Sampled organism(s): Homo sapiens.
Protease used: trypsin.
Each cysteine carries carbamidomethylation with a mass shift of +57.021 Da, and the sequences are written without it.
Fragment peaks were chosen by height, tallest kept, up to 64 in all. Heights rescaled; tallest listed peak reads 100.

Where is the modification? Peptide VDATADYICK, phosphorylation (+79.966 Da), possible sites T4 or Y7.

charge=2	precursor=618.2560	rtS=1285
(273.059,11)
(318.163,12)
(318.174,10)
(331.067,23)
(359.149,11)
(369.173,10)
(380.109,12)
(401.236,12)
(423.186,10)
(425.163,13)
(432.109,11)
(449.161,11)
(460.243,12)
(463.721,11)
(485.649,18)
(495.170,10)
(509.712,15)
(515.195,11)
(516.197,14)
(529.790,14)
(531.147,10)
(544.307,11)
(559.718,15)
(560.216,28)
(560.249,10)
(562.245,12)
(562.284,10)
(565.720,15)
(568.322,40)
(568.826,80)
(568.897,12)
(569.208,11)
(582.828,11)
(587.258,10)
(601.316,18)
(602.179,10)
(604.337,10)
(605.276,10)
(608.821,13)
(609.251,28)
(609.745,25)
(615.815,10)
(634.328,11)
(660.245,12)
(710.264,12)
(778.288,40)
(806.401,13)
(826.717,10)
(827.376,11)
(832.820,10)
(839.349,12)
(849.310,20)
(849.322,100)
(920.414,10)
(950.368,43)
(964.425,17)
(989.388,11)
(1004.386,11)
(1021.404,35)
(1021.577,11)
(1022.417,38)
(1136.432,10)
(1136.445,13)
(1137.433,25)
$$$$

Localized to Y7: VDATADY[+79.9663]ICK. y6^2 at 425.163, y5 at 778.288 and y6 at 849.322 can be explained by Y7 but not by T4.

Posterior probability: 99%
Ion assignments: 778.288 y5; 849.322 y6 +A; 425.163 y6^2; 950.368 y7 +T; 1021.404 y8 +A; 1136.432 y9 +D; 1004.386 y8-NH3; 559.718 y9-H2O^2; 369.173 b4-H2O; 609.251 prec-H2O^2; 609.745 prec-NH3^2; 531.147 internal TADY[+79.9663]